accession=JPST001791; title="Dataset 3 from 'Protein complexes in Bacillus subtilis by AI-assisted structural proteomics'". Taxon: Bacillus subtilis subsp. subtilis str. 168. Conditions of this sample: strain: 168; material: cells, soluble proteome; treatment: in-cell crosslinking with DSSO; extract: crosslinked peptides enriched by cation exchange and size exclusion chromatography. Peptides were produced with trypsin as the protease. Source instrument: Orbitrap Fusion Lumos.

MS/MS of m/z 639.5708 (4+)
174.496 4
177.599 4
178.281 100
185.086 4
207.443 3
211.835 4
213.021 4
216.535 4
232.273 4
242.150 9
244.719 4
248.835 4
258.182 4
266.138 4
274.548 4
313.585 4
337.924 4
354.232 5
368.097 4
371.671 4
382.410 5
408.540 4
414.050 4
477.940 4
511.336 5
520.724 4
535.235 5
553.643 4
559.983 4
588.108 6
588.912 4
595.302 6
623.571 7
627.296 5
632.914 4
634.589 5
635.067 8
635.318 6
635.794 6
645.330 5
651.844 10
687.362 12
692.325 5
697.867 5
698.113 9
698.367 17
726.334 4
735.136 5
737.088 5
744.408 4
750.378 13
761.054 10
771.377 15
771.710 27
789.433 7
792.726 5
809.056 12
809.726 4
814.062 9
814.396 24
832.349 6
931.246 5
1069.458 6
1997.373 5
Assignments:
| m/z | ion |
|---|---|
| 687.362 | y12(2+) |
| 651.844 | y11(2+) |
| 635.067 | prec-H2O(4+) |
| 595.302 | y10(2+) |
| 635.318 | prec-NH3(4+) |
| 1069.458 | b8 |
| 627.296 | b10(2+) |
| 535.235 | b8(2+) |
Proposed peptides:
1) FENRPMMYIALSYDHRIVDGK 60%
2) another sequence or form 40%
Neutral mass: 2554.254 Da